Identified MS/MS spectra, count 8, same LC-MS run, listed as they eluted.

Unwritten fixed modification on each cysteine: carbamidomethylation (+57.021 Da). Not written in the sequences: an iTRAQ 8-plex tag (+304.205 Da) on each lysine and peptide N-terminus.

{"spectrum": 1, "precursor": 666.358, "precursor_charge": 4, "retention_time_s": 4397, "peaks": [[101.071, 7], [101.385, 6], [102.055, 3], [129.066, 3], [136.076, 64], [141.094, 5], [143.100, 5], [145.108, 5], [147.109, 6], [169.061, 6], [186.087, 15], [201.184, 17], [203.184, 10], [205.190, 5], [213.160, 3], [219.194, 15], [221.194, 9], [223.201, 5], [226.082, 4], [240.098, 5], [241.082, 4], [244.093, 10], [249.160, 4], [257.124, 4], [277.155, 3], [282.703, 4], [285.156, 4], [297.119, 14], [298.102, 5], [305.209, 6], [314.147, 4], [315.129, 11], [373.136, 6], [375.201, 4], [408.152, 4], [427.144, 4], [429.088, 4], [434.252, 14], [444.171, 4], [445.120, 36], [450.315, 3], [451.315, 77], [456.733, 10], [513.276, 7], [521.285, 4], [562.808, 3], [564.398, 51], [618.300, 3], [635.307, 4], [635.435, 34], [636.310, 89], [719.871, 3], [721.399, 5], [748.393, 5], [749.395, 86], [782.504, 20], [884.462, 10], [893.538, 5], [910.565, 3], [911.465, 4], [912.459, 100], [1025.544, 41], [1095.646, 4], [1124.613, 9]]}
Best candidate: ESDIYIVANEEGQQFALK - confident, 99%
Elemental formula: C105[13C]14H188N28[15N]2O38
Calculated mass: 2661.4111 Da
Protein: Serine/threonine-protein kinase RIO2 (Riok2, A6KB61)
Residues: 106-123
Precursor neutral mass: 2661.403 Da
Annotation:
m/z 451.315: y1
m/z 564.398: y2
m/z 282.703: y2²⁺
m/z 635.435: y3
m/z 782.504: y4
m/z 910.565: y5
m/z 1095.646: y7
m/z 434.252: b1
m/z 521.285: b2
m/z 636.310: b3
m/z 749.395: b4
m/z 912.459: b5
m/z 1025.544: b6
m/z 1124.613: b7
m/z 893.538: y5-NH3
m/z 618.300: b3-H2O
m/z 721.399: a4
m/z 884.462: a5
m/z 186.087: int(AN)
m/z 213.160: int(IV)
m/z 226.082: int(NE-H2O)
m/z 244.093: int(NE)
m/z 249.160: int(IY-CO)
m/z 257.124: int(QQ)
m/z 277.155: int(IY)
m/z 285.156: int(VAN)
m/z 297.119: int(ANE-H2O)
m/z 314.147: int(GQQ)
m/z 315.129: int(ANE)
m/z 373.136: int(NEE)
m/z 444.171: int(ANEE)
m/z 101.071: Q immonium
m/z 102.055: E immonium
m/z 136.076: Y immonium
m/z 305.209: intact tag

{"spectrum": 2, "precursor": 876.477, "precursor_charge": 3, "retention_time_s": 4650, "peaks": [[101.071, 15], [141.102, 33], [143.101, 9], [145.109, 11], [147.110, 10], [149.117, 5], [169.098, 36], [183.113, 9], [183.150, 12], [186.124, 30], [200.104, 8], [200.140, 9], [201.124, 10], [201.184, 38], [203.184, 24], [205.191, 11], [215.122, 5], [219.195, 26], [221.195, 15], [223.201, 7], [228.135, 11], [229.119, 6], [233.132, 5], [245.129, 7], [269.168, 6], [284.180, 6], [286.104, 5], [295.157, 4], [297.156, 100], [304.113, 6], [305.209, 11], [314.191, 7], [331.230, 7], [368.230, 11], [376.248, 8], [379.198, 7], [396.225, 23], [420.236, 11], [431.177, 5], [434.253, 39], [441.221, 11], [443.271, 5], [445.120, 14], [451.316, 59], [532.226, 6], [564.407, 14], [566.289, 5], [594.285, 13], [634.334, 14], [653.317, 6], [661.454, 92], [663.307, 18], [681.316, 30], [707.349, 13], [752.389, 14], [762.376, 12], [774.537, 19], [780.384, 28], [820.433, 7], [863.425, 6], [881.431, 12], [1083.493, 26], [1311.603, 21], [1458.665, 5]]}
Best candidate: ECSVTSDLDFPAQVIPLK - confident, 99%
Elemental formula: C103[13C]14H191N27[15N]2O36S
Calculated mass: 2626.4138 Da
Protein: Histone-lysine N-methyltransferase EZH2 (Ezh2, A0A8I6AHI4)
Residues: 86-103
Precursor neutral mass: 2626.409 Da
Annotation:
m/z 451.316: y1
m/z 661.454: y3
m/z 331.230: y3²⁺
m/z 774.537: y4
m/z 434.253: b1
m/z 594.285: b2
m/z 681.316: b3
m/z 780.384: b4
m/z 881.431: b5
m/z 1083.493: b7
m/z 1311.603: b9
m/z 1458.665: b10
m/z 663.307: b3-H2O
m/z 762.376: b4-H2O
m/z 863.425: b5-H2O
m/z 566.289: a2
m/z 653.317: a3
m/z 752.389: a4
m/z 286.104: int(TSD-H2O)
m/z 297.156: int(PAQ)
m/z 304.113: int(TSD)
m/z 396.225: int(PAQV)
m/z 431.177: int(SDLD)
m/z 101.071: Q immonium
m/z 305.209: intact tag

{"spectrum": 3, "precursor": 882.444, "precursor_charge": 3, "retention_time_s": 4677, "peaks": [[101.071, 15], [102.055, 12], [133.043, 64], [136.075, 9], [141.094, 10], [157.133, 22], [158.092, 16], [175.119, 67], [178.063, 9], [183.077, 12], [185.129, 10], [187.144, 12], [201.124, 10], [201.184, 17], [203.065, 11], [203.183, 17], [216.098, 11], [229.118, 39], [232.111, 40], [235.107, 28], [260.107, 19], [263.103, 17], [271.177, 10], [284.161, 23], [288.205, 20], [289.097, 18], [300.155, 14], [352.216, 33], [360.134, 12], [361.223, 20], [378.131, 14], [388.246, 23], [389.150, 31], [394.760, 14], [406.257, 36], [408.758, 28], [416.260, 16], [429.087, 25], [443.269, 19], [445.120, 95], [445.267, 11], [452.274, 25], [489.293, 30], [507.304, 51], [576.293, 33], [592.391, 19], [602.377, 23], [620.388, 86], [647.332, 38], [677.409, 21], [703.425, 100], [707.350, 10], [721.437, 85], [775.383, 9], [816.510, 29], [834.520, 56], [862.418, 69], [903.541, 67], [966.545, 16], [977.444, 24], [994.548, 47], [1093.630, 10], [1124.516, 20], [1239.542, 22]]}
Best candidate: TTLTLCVEAIDFDSQACQLR - confident, 99%
Elemental formula: C105[13C]7H185N30[15N]O38S2
Calculated mass: 2644.3143 Da
Protein: Protein pelota homolog (Pelo, Q5XIP1)
Residues: 63-82
Precursor neutral mass: 2644.310 Da
Annotation:
m/z 175.119: y1
m/z 288.205: y2
m/z 416.260: y3
m/z 576.293: y4
m/z 647.332: y5
m/z 775.383: y6
m/z 862.418: y7
m/z 977.444: y8
m/z 1124.516: y9
m/z 1239.542: y10
m/z 406.257: b1
m/z 507.304: b2
m/z 620.388: b3
m/z 721.437: b4
m/z 834.520: b5
m/z 994.548: b6
m/z 1093.630: b7
m/z 158.092: y1-NH3
m/z 271.177: y2-NH3
m/z 489.293: b2-H2O
m/z 602.377: b3-H2O
m/z 703.425: b4-H2O
m/z 816.510: b5-H2O
m/z 592.391: a3
m/z 966.545: a6
m/z 157.133: int(AI-CO)
m/z 185.129: int(AI)
m/z 201.124: int(VE-CO)
m/z 203.065: int(DS)
m/z 216.098: int(SQ)
m/z 229.118: int(VE)
m/z 232.111: int(CV-CO)
m/z 235.107: int(DF-CO)
m/z 260.107: int(CV)
m/z 263.103: int(DF)
m/z 289.097: int(CQ)
m/z 300.155: int(VEA)
m/z 360.134: int(QAC)
m/z 378.131: int(DFD)
m/z 389.150: int(CVE)
m/z 101.071: Q immonium
m/z 102.055: E immonium
m/z 133.043: C(cam) immonium

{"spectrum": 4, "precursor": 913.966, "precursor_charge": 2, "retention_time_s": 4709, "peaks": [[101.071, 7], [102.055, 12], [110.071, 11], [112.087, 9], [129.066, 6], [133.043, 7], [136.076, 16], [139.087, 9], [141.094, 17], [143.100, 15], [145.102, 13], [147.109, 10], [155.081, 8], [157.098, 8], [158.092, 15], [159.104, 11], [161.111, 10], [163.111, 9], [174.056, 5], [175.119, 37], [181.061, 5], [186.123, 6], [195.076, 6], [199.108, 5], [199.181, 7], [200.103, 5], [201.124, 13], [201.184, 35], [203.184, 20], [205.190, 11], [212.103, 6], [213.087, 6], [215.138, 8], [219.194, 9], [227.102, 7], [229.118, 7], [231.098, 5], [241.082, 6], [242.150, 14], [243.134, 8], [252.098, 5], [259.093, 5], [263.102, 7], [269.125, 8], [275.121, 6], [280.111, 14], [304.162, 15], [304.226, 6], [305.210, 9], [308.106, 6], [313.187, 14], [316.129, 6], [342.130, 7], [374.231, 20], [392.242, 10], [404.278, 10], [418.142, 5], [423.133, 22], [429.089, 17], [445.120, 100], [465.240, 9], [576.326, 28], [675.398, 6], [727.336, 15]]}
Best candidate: CFDLQALLEEER - fairly confident, 90%
Elemental formula: C72[13C]7H127N20[15N]O26S
Calculated mass: 1825.9187 Da
Protein: Sarcolemmal membrane-associated protein (Slmap, A0A8I5ZPF2)
Residues: 520-531
Precursor neutral mass: 1825.917 Da
Annotation:
m/z 175.119: y1
m/z 304.162: y2
m/z 465.240: b1
m/z 727.336: b3
m/z 158.092: y1-NH3
m/z 101.071: Q immonium
m/z 102.055: E immonium
m/z 112.087: R-NH3 immonium
m/z 133.043: C(cam) immonium
m/z 305.210: intact tag

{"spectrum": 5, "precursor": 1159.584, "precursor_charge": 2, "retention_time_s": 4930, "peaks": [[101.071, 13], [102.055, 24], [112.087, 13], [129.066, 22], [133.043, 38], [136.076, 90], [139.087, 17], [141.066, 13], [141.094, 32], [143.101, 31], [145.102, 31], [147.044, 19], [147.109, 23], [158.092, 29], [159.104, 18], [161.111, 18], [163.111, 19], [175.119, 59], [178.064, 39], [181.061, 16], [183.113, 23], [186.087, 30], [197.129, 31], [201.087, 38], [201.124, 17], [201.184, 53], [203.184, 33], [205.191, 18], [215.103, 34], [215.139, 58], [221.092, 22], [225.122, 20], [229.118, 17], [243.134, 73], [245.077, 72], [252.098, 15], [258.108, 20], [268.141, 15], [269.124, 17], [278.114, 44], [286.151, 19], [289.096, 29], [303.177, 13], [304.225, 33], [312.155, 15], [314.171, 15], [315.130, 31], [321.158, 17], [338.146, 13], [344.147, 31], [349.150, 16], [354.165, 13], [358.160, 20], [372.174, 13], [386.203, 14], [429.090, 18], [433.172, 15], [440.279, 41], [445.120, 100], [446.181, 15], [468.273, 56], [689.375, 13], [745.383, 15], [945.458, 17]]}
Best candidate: YYGGAEVVDEIELLCQR - fairly confident, 90%
Elemental formula: C95[13C]7H160N25[15N]O33S
Calculated mass: 2317.1567 Da
Protein: Serine hydroxymethyltransferase (Shmt2, A6HQW0)
Residues: 105-121
Precursor neutral mass: 2317.153 Da
Annotation:
m/z 175.119: y1
m/z 303.177: y2
m/z 689.375: y5
m/z 468.273: b1
m/z 745.383: b4
m/z 945.458: b6
m/z 158.092: y1-NH3
m/z 286.151: y2-NH3
m/z 446.181: y3-NH3
m/z 440.279: a1
m/z 186.087: int(GGA)
m/z 258.108: int(GAE)
m/z 278.114: int(YGG)
m/z 314.171: int(VVD)
m/z 315.130: int(GGAE)
m/z 344.147: int(VDE)
m/z 349.150: int(YGGA)
m/z 354.165: int(EIE-H2O)
m/z 358.160: int(DEI)
m/z 372.174: int(EIE)
m/z 101.071: Q immonium
m/z 102.055: E immonium
m/z 112.087: R-NH3 immonium
m/z 133.043: C(cam) immonium
m/z 136.076: Y immonium

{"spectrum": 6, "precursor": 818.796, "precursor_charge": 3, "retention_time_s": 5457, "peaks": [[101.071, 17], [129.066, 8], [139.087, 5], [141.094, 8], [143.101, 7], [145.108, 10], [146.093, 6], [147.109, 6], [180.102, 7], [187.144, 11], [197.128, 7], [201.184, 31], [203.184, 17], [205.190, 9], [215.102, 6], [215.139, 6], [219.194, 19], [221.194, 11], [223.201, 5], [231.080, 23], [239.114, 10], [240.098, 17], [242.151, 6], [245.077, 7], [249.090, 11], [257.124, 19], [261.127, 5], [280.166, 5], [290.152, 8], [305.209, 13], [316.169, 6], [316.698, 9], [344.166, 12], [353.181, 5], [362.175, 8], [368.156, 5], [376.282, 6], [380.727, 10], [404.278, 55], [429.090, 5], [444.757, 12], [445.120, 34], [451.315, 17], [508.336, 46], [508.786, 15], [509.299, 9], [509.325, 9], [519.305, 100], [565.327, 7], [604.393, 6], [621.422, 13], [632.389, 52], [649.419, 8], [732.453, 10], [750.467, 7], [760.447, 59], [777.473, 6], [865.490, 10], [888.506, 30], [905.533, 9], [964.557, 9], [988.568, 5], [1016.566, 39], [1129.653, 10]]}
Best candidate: VDLQQQIM[+15.9949]TIVDELGK - confident, 99%
Elemental formula: C93[13C]14H184N26[15N]2O34S
Calculated mass: 2453.3661 Da
Precursor neutral mass: 2453.366 Da
Annotation:
m/z 451.315: y1
m/z 508.336: y2
m/z 621.422: y3
m/z 750.467: y4
m/z 865.490: y5
m/z 964.557: y6
m/z 404.278: b1
m/z 519.305: b2
m/z 632.389: b3
m/z 760.447: b4
m/z 888.506: b5
m/z 1016.566: b6
m/z 1129.653: b7
m/z 732.453: y4-H2O
m/z 376.282: a1
m/z 604.393: a3
m/z 988.568: a6
m/z 187.144: int(TI-CO)
m/z 197.128: int(TI-H2O)
m/z 215.102: int(VD)
m/z 215.139: int(TI)
m/z 231.080: int(M[+15.9949]T-H2O)
m/z 242.151: int(LQ)
m/z 245.077: int(DE)
m/z 249.090: int(M[+15.9949]T)
m/z 257.124: int(QQ)
m/z 261.127: int(IM[+15.9949])
m/z 344.166: int(IM[+15.9949]T-H2O)
m/z 362.175: int(IM[+15.9949]T)
m/z 101.071: Q immonium
m/z 305.209: intact tag

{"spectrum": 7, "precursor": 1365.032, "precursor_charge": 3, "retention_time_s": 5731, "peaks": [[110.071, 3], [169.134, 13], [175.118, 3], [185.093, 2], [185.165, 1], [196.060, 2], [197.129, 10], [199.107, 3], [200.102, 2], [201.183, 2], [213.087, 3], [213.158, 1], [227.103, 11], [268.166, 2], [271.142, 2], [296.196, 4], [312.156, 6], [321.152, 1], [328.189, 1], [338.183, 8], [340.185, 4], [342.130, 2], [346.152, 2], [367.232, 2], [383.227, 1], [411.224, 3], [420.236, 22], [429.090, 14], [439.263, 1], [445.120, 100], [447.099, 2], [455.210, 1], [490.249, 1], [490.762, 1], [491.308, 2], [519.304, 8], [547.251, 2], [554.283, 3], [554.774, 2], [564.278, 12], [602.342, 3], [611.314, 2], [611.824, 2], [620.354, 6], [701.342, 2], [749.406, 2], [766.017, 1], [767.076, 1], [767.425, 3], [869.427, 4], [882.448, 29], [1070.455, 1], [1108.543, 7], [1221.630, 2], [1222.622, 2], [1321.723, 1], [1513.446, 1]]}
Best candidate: DVTFDPELVDPVVAAGALATSSGIVFFSNPAHPEYR - fairly confident, 90%
Elemental formula: C180[13C]7H282N45[15N]O57
Calculated mass: 4092.0787 Da
Protein: Sialidase-1 (Neu1, Q99PW3)
Residues: 300-335
Precursor neutral mass: 4092.074 Da
Annotation:
m/z 175.118: y1
m/z 338.183: y2
m/z 564.278: y4
m/z 701.342: y5
m/z 869.427: y7
m/z 420.236: b1
m/z 519.304: b2
m/z 620.354: b3
m/z 767.425: b4
m/z 882.448: b5
m/z 1108.543: b7
m/z 1221.630: b8
m/z 321.152: y2-NH3
m/z 547.251: y4-NH3
m/z 1222.622: y24-H2O²⁺
m/z 602.342: b3-H2O
m/z 749.406: b4-H2O
m/z 491.308: a2
m/z 200.102: int(AAG)
m/z 271.142: int(AAGA)
m/z 296.196: int(PVV)
m/z 312.156: int(VDP)
m/z 328.189: int(LVD)
m/z 340.185: int(PEL)
m/z 342.130: int(DPE)
m/z 367.232: int(PVVA)
m/z 411.224: int(VDPV)
m/z 455.210: int(DPEL)
m/z 554.283: int(PELVD)
m/z 110.071: H immonium

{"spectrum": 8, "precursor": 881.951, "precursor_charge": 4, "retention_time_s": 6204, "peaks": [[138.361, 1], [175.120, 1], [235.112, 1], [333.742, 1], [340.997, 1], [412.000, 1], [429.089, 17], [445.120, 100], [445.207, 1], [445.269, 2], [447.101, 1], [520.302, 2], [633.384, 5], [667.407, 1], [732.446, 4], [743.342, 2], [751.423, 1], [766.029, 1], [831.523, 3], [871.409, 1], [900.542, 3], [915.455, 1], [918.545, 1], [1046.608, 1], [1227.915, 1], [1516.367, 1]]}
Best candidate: NTLVVSFADLEQFNQQLSTTIQEEFYR - fairly confident, 90%
Elemental formula: C151[13C]7H242N39[15N]O51
Calculated mass: 3523.7778 Da
Protein: DNA replication licensing factor MCM6 (Mcm6, A0ABK0L4H1)
Residues: 106-132
Precursor neutral mass: 3523.775 Da
Annotation:
m/z 175.120: y1
m/z 743.342: y5
m/z 871.409: y6
m/z 520.302: b2
m/z 633.384: b3
m/z 732.446: b4
m/z 831.523: b5
m/z 918.545: b6
m/z 900.542: b6-H2O

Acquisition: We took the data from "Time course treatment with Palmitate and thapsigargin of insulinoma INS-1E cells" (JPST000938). This sample is of Rattus rattus origin. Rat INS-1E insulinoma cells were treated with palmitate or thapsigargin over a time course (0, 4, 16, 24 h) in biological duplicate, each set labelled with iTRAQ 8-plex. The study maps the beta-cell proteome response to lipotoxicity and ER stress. The sample: material: INS-1E insulinoma cells; strain: INS-1E. Peptides were produced with trypsin as the protease. The instrument was LTQ Orbitrap Velos, and the fragmentation method was HCD.